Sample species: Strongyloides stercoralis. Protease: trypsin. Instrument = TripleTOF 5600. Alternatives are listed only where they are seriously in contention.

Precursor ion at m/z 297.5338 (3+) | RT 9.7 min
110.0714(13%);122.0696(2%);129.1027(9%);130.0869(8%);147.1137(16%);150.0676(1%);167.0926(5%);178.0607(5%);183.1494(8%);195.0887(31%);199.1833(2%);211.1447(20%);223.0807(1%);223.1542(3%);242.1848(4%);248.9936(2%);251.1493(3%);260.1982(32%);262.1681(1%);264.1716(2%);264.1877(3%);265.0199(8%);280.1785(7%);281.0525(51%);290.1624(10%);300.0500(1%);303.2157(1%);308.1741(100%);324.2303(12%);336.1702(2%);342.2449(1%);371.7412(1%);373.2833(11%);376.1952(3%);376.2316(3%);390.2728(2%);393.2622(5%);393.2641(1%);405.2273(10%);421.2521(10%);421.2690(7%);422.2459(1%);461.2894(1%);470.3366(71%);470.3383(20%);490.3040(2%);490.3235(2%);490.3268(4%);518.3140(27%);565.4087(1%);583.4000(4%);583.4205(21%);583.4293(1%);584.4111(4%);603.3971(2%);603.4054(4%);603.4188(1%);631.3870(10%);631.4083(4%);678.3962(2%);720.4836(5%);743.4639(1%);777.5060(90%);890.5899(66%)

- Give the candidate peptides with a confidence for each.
  IGHIPIIK
Match confidence: 0.99

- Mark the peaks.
  imm(H) = 110.0714, y1-18 = 129.1027, y1-17 = 130.0869, y1 = 147.1137, internal GH-28 = 167.0926, internal IP-28 = 183.1494, internal GH = 195.0887, internal IP = 211.1447, internal HI = 251.1493, y2 = 260.1982, a3 = 280.1785, b3-18 = 290.1624, b3 = 308.1741, internal IPI = 324.2303, y3 = 373.2833, internal GHIP = 405.2273, internal HIPI = 461.2894, y4 = 470.3366, b5 = 518.3140, y5 = 583.4205, y6 = 720.4836, y7 = 777.5060, precursor = 890.5899

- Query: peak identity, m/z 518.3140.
  The ion at m/z 518.3140 is b5, corresponding to the first 5 residues (IGHIP), charge 1+.

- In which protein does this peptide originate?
  Phosphoenolpyruvate carboxykinase [GTP] (A0A0K0EJZ6), residues 43 to 50.

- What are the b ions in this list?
  b3 and b5.